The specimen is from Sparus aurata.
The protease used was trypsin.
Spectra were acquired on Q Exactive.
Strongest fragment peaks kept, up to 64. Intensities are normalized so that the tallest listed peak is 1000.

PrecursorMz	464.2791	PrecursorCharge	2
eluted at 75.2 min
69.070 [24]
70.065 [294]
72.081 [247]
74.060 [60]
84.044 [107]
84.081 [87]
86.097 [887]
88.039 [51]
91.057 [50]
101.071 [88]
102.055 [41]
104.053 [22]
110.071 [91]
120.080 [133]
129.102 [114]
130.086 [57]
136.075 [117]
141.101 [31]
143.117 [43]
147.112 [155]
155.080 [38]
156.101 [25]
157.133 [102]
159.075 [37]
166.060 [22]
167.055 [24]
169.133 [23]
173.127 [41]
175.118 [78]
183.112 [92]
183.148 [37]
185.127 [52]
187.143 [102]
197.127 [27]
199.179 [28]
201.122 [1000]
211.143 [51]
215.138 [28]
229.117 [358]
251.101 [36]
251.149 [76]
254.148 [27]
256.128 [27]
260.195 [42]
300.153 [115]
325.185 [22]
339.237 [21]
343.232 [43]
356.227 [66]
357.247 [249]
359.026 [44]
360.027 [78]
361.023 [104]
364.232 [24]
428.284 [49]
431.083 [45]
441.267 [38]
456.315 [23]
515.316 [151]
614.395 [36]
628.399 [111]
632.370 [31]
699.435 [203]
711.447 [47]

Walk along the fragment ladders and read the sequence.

Precursor m/z = 464.2791, charge = 2+, neutral mass = 926.544 Da.

y series, read from the C-terminus, beginning at water plus a proton (19.018):
y1 147.112: +128.094 = K
y2 260.195: +113.083 = L/I
y3 357.247: +97.052 = P
y4 428.284: +71.037 = A
y5 515.316: +87.032 = S
y6 628.399: +113.083 = L/I
y7 699.435: +71.036 = A
MH+ - last y ion: 228.12 = a gap, perhaps D + L/I, or E + V

Here is the b series, read from the N-terminus and starting from a proton (1.007):
b2 229.117: +228.110 = a gap, perhaps D + L/I, or E + V, or M + P
b3 300.153: +71.036 = A

Result: [gap 228.110]ALSAPLK, incomplete where a mass is shown. Each L may be isoleucine.

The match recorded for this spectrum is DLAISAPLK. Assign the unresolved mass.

DL accounts for the 228.110 gap (calc. 228.111).
Peptide mass: 926.544 Da (calculated).

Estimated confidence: firm
Assignments: 70.065 P immonium, 84.081 K-NH3 immonium, 86.097 L/I immonium, 88.039 a1, 129.102 y1-H2O, 130.086 y1-NH3, 147.112 y1, 157.133 internal LA-CO, 159.075 internal SA, 183.148 internal PL-CO, 185.127 internal LA, 201.122 a2, 211.143 internal PL, 229.117 b2, 256.128 internal SAP, 260.195 y2, 300.153 b3, 339.237 y3-H2O, 357.247 y3, 428.284 y4, 515.316 y5, 628.399 y6, 699.435 y7